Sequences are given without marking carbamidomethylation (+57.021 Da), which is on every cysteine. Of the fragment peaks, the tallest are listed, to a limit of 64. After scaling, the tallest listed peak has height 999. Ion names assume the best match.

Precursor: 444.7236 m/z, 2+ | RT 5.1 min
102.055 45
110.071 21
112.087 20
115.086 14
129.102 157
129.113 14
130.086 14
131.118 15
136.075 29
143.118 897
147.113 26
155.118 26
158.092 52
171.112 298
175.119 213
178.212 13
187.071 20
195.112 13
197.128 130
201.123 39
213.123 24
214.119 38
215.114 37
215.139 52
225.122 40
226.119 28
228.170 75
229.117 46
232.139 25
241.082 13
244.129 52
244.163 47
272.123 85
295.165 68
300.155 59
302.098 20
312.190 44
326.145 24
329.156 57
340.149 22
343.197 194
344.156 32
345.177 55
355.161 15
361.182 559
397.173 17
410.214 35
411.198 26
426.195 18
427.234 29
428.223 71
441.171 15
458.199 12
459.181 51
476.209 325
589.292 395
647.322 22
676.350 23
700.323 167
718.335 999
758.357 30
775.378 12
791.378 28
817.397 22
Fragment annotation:
175.119: y1
361.182: y3
476.209: y4
589.292: y5
718.335: y6
817.397: y7
171.112: b2
300.155: b3
158.092: y1-NH3
344.156: y3-NH3
458.199: y4-H2O
459.181: y4-NH3
700.323: y6-H2O
143.118: a2
187.071: internal-GE
201.123: internal-VE-CO
229.117: internal-VE
302.098: internal-DGE
102.055: imm E
112.087: imm R-NH3
129.113: imm R
Proposed peptide: AVEIDGER [0.99]
Formula: C36H61N11O15 | Calculated monoisotopic mass: 887.4349 Da | Matched intensity: 71% | Cleavages seen: 6 of 7 | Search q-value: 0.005 | Order taken from the database: G6-E7

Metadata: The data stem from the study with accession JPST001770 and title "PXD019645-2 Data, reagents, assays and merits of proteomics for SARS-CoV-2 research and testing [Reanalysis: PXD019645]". Protein digestion was performed with trypsin. The instrument in this experiment was Orbitrap Fusion Lumos.